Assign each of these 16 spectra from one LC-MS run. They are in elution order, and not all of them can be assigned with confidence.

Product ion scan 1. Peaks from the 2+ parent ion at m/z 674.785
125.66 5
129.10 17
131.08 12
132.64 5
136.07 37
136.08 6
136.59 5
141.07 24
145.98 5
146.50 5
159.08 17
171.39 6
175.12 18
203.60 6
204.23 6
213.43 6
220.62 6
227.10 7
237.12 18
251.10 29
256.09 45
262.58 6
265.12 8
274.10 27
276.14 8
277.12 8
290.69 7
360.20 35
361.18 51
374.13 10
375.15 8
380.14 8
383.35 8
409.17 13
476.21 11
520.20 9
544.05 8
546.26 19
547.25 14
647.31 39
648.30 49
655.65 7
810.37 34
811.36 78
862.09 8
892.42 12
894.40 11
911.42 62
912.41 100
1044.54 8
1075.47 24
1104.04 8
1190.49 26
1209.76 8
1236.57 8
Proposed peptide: GTDYTYTADGQ(deam)R (95%)
Fragment annotation:
912.41 → y8
811.36 → y7
361.18 → y3
648.30 → y6
256.09 → b3-H2O
136.07 → imm. Y
274.10 → b3
1190.49 → y10
141.07 → b2-H2O
1075.47 → y9
237.12 → internal YT-CO
175.12 → y1
159.08 → b2
547.25 → y5
131.08 → a2
894.40 → y8-H2O
476.21 → y4
520.20 → b5-H2O
380.14 → internal TDY
265.12 → internal YT

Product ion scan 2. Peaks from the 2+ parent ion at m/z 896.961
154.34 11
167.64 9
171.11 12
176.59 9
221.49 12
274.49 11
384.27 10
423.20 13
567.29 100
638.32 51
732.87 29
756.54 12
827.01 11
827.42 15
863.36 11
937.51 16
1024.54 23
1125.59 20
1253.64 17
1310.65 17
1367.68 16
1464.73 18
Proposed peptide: AVTGPGGGATSSLVAPGHEK (99%)
Fragment annotation:
567.29 → y5
638.32 → y6
732.87 → y16(2+)
1024.54 → y10
1125.59 → y11
1464.73 → y16
1253.64 → y13
1310.65 → y14
1367.68 → y15
937.51 → y9
171.11 → b2

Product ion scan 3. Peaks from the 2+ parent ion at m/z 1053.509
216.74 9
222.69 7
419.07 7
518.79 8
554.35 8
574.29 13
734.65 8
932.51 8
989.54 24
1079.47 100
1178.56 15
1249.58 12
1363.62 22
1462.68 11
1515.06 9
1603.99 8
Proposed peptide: ITKDDAVNAVP(ox)SM(ox)GTPTGGSR (35%)
Fragment annotation:
1079.47 → y11
1363.62 → y14
574.29 → y6
1249.58 → y13
1462.68 → y15

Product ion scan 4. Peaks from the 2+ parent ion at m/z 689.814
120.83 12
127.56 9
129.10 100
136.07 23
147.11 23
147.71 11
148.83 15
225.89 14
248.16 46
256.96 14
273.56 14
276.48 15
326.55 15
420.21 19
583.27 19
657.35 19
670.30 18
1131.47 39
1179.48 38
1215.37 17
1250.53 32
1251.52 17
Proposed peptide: KAGSW(diox)FSYGDTK (85%)
Fragment annotation:
129.10 → y1-H2O
248.16 → y2
1131.47 → b10
1179.48 → y10
1250.53 → y11
147.11 → y1
136.07 → imm. Y
583.27 → y5
420.21 → y4
670.30 → y6

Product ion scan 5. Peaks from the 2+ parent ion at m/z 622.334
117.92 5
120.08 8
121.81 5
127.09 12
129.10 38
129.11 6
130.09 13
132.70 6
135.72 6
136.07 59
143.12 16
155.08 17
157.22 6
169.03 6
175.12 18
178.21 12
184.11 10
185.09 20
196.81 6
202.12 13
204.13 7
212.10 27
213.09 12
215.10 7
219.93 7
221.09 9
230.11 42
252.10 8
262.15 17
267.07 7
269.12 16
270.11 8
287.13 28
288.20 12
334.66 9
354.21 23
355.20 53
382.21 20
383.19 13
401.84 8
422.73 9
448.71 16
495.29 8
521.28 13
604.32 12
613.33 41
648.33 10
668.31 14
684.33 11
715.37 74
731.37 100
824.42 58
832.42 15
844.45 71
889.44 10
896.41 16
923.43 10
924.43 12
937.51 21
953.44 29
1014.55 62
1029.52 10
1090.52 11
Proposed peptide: QTGILP(ox)NSELR (70%)
Fragment annotation:
731.37 → y6
844.45 → y7
1014.55 → y9
230.11 → b2
613.33 → prec-H2O(2+)
287.13 → b3
212.10 → b2-H2O
382.21 → b4-H2O
175.12 → y1
269.12 → b3-H2O
202.12 → a2
383.19 → b4-NH3
288.20 → y2
213.09 → b2-NH3
422.73 → y7(2+)
270.11 → b3-NH3
495.29 → b5-H2O

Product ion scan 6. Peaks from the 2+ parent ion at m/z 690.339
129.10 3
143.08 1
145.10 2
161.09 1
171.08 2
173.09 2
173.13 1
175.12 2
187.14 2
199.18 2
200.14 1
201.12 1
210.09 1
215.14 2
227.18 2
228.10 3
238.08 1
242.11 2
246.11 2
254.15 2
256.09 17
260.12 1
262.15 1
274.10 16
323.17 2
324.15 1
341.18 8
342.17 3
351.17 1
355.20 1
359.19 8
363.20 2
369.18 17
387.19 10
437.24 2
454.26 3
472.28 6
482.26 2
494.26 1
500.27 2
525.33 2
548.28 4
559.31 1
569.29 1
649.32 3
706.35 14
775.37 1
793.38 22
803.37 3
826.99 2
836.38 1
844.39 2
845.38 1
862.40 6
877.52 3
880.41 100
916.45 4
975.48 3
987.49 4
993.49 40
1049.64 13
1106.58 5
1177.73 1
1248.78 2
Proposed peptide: N(deam)GTLISSGTGQTSR (98%)
Fragment annotation:
880.41 → y9
993.49 → y10
793.38 → y8
369.18 → b4-H2O
256.09 → b3-H2O
274.10 → b3
706.35 → y7
387.19 → b4
359.19 → a4
472.28 → a5
862.40 → y9-H2O
1106.58 → y11
548.28 → y5
649.32 → y6
975.48 → y10-H2O
215.14 → internal TL
482.26 → b5-H2O
199.18 → internal LI-CO
175.12 → y1
363.20 → y3
500.27 → b5
246.11 → a3
187.14 → internal TL-CO
227.18 → internal LI
173.13 → internal IS-CO
775.37 → y8-H2O
201.12 → internal IS
569.29 → b6-H2O
262.15 → y2

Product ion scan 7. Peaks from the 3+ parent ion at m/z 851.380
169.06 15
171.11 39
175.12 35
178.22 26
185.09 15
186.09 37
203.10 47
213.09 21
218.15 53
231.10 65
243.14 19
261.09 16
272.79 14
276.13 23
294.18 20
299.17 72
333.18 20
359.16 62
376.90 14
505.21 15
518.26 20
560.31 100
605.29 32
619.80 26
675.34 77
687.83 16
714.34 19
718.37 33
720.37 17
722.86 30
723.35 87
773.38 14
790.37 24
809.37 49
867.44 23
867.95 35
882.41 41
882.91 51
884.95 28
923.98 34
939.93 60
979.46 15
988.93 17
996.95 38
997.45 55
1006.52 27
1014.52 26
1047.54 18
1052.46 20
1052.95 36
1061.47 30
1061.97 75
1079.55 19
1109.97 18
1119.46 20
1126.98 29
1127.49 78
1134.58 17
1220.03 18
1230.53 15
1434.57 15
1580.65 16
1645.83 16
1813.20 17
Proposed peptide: IGQMENNFGDAHFRGSDN(deam)GNTIR at M+1 (80%)
Fragment annotation:
560.31 → y5
723.35 → y13(2+)
1127.49 → y20(2+) iso1
675.34 → y6
1061.97 → y19(2+) iso1
299.17 → b3
939.93 → y17(2+)
997.45 → y18(2+) iso1
882.91 → y16(2+)
809.37 → b14(2+)
171.11 → b2
996.95 → y18(2+)
1052.95 → y19-NH3(2+)
175.12 → y1
1061.47 → y19(2+)
1126.98 → y20(2+)
790.37 → y7
1052.46 → y19-H2O(2+)
714.34 → y13-H2O(2+)
243.14 → y4-H2O(2+)
687.83 → y12(2+)

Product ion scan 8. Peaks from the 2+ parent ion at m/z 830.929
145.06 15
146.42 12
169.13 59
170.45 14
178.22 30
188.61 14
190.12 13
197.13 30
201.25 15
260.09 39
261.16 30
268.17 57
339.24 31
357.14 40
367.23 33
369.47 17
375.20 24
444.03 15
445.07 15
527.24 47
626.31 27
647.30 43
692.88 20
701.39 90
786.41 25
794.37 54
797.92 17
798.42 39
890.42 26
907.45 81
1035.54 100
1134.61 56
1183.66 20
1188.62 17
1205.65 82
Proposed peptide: SGDPVAVKLFE(me)ENNK (45%) or SGDPVAVKLFEE(me)NNK (45%)
Localization is not certain.
Fragment annotation under the best match:
1035.54 → y8
701.39 → y12(2+)
1205.65 → y10
907.45 → y7
169.13 → internal PV-CO
268.17 → internal PVA
1134.61 → y9
794.37 → y6
527.24 → b6
647.30 → y5
357.14 → b4
260.09 → b3
367.23 → internal PVAV
261.16 → y2
197.13 → internal PV
626.31 → b7
890.42 → y7-NH3
375.20 → y3
1188.62 → y10-NH3
145.06 → b2

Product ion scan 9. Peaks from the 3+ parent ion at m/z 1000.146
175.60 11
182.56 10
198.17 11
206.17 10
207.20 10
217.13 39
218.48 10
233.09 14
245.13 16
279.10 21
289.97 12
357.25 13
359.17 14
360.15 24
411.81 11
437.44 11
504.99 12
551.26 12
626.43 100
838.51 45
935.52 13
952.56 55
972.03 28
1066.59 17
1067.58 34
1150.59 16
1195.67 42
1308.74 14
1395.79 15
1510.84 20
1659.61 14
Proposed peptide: YDPFNNNQM(ox)YSVNSIKN(deam)NPDLRPIK (80%) or YDPFNNNQM(ox)YSVNSIKNN(deam)PDLRPIK (5%)
Localization is not certain.
Fragment annotation under the best match:
626.43 → y5
952.56 → y8
838.51 → y7
1195.67 → y10
217.13 → internal PF-CO
1067.58 → y9
360.15 → internal DPF
279.10 → b2
245.13 → internal PF
1395.79 → y12
1308.74 → y11
359.17 → internal PFN
935.52 → y8-NH3
357.25 → y3

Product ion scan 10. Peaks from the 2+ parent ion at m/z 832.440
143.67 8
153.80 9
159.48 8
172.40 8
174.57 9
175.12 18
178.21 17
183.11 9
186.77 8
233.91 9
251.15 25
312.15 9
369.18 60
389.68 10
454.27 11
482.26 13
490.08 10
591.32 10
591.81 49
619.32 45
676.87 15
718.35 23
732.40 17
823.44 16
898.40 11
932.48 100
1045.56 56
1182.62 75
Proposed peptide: (+26)-VGEGIHLTLNENSVR (90%)
Fragment annotation:
932.48 → y8
1182.62 → y10
369.18 → b4
1045.56 → y9
591.81 → y10(2+)
619.32 → b6
251.15 → internal IH
718.35 → y6
175.12 → y1
732.40 → b7
823.44 → prec-H2O(2+)
676.87 → y12(2+)
482.26 → b5
454.27 → a5
591.32 → a6
312.15 → b3
183.11 → b2

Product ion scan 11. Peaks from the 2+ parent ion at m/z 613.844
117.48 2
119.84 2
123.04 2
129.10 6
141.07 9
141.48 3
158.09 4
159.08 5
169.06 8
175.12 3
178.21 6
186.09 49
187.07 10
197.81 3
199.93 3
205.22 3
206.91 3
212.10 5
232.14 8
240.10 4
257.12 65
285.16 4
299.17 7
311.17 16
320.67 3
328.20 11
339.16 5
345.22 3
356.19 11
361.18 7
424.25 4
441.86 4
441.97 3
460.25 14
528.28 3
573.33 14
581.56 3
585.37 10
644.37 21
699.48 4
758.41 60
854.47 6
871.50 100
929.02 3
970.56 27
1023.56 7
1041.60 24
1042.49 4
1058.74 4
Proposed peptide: ANAVLNALVE(cam)R (75%)
Fragment annotation:
871.50 → y7
257.12 → b3
758.41 → y6
186.09 → b2
970.56 → y8
1041.60 → y9
644.37 → y5
573.33 → y4
460.25 → y3
356.19 → b4
328.20 → a4
169.06 → b2-NH3
361.18 → y2
299.17 → internal LNA
854.47 → y7-NH3
339.16 → b4-NH3
158.09 → a2
240.10 → b3-NH3
285.16 → internal NAV
175.12 → y1

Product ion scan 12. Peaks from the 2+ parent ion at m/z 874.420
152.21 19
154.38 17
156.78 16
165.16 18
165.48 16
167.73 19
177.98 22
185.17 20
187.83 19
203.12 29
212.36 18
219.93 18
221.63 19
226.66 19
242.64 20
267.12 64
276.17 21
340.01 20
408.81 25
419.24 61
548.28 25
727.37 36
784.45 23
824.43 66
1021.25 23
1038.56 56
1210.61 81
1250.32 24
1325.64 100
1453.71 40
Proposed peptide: no reliable match

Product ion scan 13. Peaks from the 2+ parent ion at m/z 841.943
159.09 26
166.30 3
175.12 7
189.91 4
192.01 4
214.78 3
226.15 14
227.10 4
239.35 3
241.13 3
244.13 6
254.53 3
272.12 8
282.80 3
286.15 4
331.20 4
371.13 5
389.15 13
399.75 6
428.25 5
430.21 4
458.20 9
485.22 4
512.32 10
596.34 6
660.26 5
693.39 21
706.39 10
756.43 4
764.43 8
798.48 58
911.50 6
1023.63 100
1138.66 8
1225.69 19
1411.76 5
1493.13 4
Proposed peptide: N(deam)GVWSDPKPVQLSVR (85%)
Fragment annotation:
1023.63 → y9
798.48 → y7
159.09 → imm. W
1225.69 → y11
226.15 → internal PK
389.15 → internal WSD
512.32 → y9(2+)
706.39 → y12(2+)
458.20 → b4
272.12 → b3
1138.66 → y10
175.12 → y1
244.13 → a3
399.75 → y7(2+)
371.13 → internal WSD-H2O
428.25 → internal VQLS
660.26 → b6
1411.76 → y12
286.15 → internal VW
430.21 → a4

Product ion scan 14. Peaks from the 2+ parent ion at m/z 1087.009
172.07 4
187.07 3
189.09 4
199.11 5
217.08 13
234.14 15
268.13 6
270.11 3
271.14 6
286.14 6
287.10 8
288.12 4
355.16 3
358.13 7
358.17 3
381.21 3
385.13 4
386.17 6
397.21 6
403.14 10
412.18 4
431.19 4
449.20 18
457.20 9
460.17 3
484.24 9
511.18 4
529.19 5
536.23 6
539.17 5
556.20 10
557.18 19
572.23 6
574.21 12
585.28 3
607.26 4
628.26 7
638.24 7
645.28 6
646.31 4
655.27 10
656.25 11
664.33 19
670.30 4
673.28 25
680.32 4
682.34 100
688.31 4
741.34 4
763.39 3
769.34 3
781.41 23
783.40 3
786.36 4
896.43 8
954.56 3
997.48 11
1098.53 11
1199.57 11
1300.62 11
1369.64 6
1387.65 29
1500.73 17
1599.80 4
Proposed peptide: unidentified

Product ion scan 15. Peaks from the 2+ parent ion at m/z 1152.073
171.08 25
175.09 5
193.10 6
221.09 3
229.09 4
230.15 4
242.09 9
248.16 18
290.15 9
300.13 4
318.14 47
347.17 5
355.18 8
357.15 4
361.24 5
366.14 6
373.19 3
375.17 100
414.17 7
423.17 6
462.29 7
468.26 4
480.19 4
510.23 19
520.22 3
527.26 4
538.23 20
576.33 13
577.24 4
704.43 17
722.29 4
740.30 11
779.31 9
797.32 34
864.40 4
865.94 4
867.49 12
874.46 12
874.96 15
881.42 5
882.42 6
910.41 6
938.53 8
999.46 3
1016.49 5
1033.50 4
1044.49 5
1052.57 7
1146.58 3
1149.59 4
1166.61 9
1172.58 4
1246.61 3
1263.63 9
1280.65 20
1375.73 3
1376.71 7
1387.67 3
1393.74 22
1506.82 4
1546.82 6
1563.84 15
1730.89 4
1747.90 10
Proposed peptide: (ac)-SGFGYWGILNNNAYKNTITK (80%)
Fragment annotation:
797.32 → b7
1393.74 → y12
1280.65 → y11
248.16 → y2
704.43 → y6
1563.84 → y14
576.33 → y5
867.49 → y7
740.30 → b6
779.31 → b7-H2O
1166.61 → y10
1263.63 → y11-NH3
938.53 → y8
1376.71 → y12-NH3
462.29 → y4
1052.57 → y9
414.17 → internal NNNA
910.41 → b8
1546.82 → y14-NH3
361.24 → y3
722.29 → b6-H2O
230.15 → y2-H2O
1506.82 → y13
1149.59 → y10-NH3
300.13 → internal NNA
1375.73 → y12-H2O

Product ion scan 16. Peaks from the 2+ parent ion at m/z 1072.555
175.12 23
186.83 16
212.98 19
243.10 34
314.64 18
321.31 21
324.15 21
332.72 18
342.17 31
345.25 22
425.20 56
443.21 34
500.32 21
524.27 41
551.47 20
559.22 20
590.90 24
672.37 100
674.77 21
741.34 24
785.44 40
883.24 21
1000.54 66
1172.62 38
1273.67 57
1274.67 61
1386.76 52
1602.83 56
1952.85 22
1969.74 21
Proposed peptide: (ac)-EAVTVSELTTASQLPASLER (80%)
Fragment annotation:
672.37 → y6
1000.54 → y9
1274.67 → y12 iso1
1273.67 → y12
425.20 → b4-H2O
1602.83 → y15
1386.76 → y13
524.27 → b5-H2O
785.44 → y7
1172.62 → y11
243.10 → b2
443.21 → b4
342.17 → b3
175.12 → y1
324.15 → b3-H2O

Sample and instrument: Material from Flavobacterium johnsoniae UW101 was analysed. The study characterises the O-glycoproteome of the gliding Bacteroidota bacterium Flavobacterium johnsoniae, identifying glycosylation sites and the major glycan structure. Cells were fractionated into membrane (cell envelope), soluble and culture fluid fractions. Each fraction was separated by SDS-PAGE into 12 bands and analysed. Experimental condition: strain: UW101; extract: SDS-PAGE gel bands, trypsin digest. Enzyme used for proteolysis: trypsin. For these measurements the instrument was Orbitrap Fusion Lumos.